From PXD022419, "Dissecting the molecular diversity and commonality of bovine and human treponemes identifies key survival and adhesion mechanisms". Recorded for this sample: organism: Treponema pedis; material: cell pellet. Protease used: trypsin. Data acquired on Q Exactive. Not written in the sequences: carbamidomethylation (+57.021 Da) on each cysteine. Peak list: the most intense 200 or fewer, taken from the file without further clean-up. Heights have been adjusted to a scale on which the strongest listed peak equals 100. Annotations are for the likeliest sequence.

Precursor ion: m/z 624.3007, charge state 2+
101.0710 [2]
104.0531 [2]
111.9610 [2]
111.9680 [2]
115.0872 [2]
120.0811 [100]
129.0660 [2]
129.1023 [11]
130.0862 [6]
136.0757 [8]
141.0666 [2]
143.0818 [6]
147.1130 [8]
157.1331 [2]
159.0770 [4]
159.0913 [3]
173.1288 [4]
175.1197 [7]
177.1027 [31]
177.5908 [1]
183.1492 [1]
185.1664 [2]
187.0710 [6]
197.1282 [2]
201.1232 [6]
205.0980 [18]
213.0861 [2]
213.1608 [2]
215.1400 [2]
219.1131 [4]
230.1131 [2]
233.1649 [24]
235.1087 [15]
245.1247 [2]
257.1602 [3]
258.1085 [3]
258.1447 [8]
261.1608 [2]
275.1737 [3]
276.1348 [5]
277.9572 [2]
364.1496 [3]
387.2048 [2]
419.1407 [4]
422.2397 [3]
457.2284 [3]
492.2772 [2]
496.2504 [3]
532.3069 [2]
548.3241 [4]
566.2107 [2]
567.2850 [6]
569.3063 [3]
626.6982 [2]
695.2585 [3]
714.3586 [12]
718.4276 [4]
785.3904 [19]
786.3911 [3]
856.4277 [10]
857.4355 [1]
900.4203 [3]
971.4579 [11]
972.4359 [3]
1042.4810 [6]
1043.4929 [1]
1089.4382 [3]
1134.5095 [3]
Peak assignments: 147.1130 (y1) | 275.1737 (y2) | 422.2397 (y3) | 569.3063 (y4) | 785.3904 (y6) | 900.4203 (y7) | 1134.5095 (y9) | 261.1608 (b2) | 129.1023 (y1-H2O) | 130.0862 (y1-NH3) | 257.1602 (y2-H2O) | 258.1447 (y2-NH3) | 233.1649 (a2) | 235.1087 (FS internal) | 364.1496 (TDF internal) | 419.1407 (SDTD internal) | 101.0710 (Imm-Q) | 120.0811 (Imm-F) | 786.3911 (y6 13C)
Leading candidate: IFSDTDFFQK, probability 0.98
PTMs: none
Theoretical neutral mass: 1246.5870 Da
Error: -0.1 ppm
Explained intensity: 51%
Bonds covered: 8 of 9
Residues the ladder does not order: T5-D6
Probably co-isolated: GFADAAFASFSR [z=2] - 175.1197 (y1) | 205.0980 (b2) | 276.1348 (b3) | 496.2504 (y4) | 714.3586 (y6) | 856.4277 (y8) | 971.4579 (y9)